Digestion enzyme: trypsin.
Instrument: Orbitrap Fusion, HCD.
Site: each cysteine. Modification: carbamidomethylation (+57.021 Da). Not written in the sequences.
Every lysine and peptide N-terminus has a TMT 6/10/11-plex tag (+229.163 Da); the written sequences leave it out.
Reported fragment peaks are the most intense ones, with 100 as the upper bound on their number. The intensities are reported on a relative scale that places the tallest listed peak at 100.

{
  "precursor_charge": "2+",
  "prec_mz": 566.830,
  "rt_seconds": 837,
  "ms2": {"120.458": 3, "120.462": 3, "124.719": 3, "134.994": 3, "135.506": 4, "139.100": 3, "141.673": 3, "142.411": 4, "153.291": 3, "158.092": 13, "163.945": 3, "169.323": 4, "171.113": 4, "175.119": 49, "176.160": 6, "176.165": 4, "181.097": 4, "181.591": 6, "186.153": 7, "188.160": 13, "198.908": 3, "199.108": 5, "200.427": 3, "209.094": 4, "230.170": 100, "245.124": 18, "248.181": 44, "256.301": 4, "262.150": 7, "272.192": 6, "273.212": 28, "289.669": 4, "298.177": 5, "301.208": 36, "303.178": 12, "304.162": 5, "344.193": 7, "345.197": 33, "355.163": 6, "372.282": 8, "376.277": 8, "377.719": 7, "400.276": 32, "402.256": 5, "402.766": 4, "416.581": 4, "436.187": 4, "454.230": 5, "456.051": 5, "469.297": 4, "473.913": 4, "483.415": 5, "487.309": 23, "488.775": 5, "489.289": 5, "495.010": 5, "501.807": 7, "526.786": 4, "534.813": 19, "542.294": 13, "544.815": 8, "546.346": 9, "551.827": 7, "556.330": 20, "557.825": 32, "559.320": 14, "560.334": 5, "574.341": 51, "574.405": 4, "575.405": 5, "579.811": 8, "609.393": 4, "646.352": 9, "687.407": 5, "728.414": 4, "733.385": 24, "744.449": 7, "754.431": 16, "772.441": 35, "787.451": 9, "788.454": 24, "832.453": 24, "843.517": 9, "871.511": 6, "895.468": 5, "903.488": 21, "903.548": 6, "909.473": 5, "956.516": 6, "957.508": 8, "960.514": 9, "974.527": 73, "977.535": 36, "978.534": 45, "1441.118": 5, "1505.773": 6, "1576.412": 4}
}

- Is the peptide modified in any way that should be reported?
  No, nothing to report.

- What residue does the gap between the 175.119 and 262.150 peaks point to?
  Between the peaks lies a gap of 87.031, matching serine (S), for which the residue mass is 87.032.

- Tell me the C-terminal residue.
  Arginine, R.

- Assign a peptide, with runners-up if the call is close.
  AVSSPTVSR (secure, 99%)

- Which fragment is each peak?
  whole tag 230.170 | b4 574.341 | y1 175.119 | b1 301.208 | b6 772.441 | p-H2O(2+) 557.825 | b2 400.276 | a1 273.212 | y7 733.385 | y8 832.453 | b3 487.309 | b4-H2O 556.330 | y2-NH3 245.124 | b6-H2O 754.431 | y5 559.320 | y5-NH3 542.294 | y1-NH3 158.092 | a7 843.517 | a4 546.346 | y6 646.352 | a2 372.282 | a6 744.449 | y3-NH3 344.193 | y2 262.150 | b7 871.511 | PTV internal 298.177 | b3-H2O 469.297

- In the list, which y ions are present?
  y1, y2, y5, y6, y7 and y8.

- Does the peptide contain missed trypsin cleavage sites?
  No missed sites.

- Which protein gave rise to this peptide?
  Tubulin polymerization-promoting protein (Tppp, D3ZQL7), residues 156 to 164.

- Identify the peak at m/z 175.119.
  It is y1 at m/z 175.119: the last residue (R), charge 1+.